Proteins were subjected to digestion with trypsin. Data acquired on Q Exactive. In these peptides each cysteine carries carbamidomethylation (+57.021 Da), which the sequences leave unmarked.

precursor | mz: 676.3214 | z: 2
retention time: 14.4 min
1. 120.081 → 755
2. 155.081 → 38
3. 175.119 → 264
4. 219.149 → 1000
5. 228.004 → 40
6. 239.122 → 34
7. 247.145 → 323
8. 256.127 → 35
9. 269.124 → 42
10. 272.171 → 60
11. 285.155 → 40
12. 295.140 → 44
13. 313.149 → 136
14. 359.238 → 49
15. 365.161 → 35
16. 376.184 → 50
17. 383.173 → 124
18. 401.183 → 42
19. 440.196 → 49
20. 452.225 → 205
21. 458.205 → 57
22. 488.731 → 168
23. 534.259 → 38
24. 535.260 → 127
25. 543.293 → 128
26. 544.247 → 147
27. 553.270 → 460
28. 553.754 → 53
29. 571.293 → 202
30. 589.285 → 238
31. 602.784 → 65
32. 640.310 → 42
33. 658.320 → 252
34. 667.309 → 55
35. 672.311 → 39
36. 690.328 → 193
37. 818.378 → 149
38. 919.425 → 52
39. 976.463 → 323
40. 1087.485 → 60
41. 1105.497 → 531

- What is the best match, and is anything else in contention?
  FVEGTQTHGGYR (secure, 99%)

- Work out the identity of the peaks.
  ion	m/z
Imm-F	120.081
y1	175.119
a2	219.149
b2	247.145
b3	376.184
y7-NH3(2+)	401.183
y4	452.225
y9(2+)	488.731
b5	534.259
y10-H2O(2+)	544.247
y5	589.285
y11(2+)	602.784
prec-H2O(2+)	667.309
y6-H2O	672.311
y6	690.328
y7	818.378
y8	919.425
y9	976.463
y10-H2O	1087.485
y10	1105.497